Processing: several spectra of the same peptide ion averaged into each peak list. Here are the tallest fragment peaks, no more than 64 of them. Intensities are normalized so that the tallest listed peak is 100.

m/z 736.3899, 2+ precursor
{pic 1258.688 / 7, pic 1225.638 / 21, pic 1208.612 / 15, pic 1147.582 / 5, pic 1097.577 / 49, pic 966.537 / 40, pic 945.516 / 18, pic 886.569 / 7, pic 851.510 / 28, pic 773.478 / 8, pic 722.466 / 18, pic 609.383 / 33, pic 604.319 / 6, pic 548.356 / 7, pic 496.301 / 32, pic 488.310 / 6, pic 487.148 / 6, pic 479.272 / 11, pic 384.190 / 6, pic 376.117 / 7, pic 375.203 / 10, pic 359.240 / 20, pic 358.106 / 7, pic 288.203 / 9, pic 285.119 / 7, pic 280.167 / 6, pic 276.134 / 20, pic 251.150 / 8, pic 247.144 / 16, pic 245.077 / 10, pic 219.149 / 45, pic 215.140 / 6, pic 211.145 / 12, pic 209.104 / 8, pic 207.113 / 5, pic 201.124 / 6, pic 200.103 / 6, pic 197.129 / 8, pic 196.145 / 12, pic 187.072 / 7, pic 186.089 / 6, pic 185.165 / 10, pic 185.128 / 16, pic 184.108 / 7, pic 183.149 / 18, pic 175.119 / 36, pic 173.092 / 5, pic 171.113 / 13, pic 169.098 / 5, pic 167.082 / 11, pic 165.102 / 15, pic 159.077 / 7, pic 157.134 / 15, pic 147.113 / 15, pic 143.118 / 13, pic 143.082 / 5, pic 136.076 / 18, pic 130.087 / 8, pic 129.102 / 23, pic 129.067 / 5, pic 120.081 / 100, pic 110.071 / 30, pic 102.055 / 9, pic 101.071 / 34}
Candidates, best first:
  VFQMDEILHALR - 99%
Modifications: none | Formula: C66H106N18O18S | Theoretical neutral mass: 1470.7653 Da | Matched intensity: 67% | Cleavages seen: 10 of 11 | Stretches of unproven order: V1-F2
Marked peaks: immonium Q (101.071), immonium E (102.055), immonium H (110.071), immonium F (120.081), int. AL-CO (157.134), y1+ (175.119), int. AL (185.128), int. HA (209.104), a2+ (219.149), int. DE (245.077), b2+ (247.144), int. LH (251.150), int. FQ (276.134), y2+ (288.203), int. MDE-H2O (358.106), y3+ (359.240), b3+ (375.203), int. MDE (376.117), y4-NH3+ (479.272), y4+ (496.301), y10-H2O++ (604.319), y5+ (609.383), y6+ (722.466), y7+ (851.510), y8+ (966.537), y9+ (1097.577), y10-NH3+ (1208.612), y10+ (1225.638)

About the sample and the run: The biological source of the sample is Escherichia coli. Fragmentation method: HCD.